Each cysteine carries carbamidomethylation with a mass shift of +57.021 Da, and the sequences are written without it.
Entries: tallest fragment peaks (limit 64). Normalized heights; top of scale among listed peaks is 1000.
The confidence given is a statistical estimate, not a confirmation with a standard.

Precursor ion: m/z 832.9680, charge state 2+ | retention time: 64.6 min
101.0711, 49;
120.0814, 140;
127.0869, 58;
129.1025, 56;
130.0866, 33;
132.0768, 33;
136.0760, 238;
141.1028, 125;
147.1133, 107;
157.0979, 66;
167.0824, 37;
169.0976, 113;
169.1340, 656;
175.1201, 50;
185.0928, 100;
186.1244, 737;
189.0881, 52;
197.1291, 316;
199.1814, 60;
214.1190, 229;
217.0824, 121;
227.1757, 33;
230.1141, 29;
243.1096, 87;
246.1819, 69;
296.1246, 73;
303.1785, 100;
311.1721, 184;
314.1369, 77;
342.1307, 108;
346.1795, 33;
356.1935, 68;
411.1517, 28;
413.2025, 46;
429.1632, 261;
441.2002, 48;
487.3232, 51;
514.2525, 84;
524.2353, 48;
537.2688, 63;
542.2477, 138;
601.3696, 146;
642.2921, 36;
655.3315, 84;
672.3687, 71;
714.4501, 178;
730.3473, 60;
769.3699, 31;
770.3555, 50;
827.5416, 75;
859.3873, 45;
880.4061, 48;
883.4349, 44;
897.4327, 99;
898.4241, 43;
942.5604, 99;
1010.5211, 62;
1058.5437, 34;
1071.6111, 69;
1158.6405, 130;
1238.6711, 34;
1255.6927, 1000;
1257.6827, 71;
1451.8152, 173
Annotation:
m/z 1255.6927: y11
m/z 186.1244: a2
m/z 169.1340: internal VP-CO
m/z 197.1291: internal VP
m/z 429.1632: internal PSED
m/z 214.1190: b2
m/z 311.1721: b3
m/z 714.4501: y6
m/z 1451.8152: y13
m/z 601.3696: y5
m/z 542.2477: internal PSEDI
m/z 1158.6405: y10
m/z 217.0824: internal SE
m/z 147.1133: y1
m/z 185.0928: internal PS
m/z 942.5604: y8
m/z 243.1096: internal NQ
m/z 655.3315: internal PSEDIL
m/z 314.1369: internal PSE
m/z 827.5416: y7
m/z 296.1246: internal PSE-H2O
m/z 1071.6111: y9
m/z 246.1819: y2
m/z 356.1935: internal LNQ
m/z 157.0979: internal PS-CO
m/z 199.1814: internal IL-CO
m/z 129.1025: y1-H2O
m/z 189.0881: internal SE-CO
m/z 487.3232: y4
m/z 101.0711: immonium Q
m/z 413.2025: internal VPSE
m/z 167.0824: internal PS-H2O
m/z 1238.6711: y11-NH3
m/z 130.0866: y1-NH3
m/z 227.1757: internal IL
Assignment: NVPVPSEDILNQIVK (99%)
Precursor error: +4.2 ppm | Intensity explained: 74% | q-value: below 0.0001 | Stretches of unproven order: N1-V2, Q12-I13

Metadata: Digestion: trypsin. Data acquired on Q Exactive.